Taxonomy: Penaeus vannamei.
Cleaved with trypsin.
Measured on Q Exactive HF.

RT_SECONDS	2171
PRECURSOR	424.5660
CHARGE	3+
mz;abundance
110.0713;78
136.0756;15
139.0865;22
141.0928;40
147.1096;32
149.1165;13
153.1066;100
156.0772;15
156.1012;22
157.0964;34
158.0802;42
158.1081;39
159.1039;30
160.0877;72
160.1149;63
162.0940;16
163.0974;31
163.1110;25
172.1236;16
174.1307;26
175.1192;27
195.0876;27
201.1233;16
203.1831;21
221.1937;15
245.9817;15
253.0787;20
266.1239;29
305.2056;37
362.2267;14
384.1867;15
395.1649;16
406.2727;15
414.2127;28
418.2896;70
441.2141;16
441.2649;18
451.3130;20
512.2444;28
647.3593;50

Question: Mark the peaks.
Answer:
384.1867: y_3 +HEV
441.2141: y_4 +G
512.2444: y_5 +A
418.2896: b_1 +[iTRAQ8plex]-L
647.3593: b_4 +GGD
266.1239: int(AGH)
395.1649: int(AGHE)
110.0713: imm H

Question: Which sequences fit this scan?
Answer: [iTRAQ8plex]-LGGDLAGHEV
Estimated probability: 0.99

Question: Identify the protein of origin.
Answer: Uncharacterized protein (C7M84_002310, A0A3R7SWR6), residues 577 to 586.

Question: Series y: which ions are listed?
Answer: y3, y4 and y5.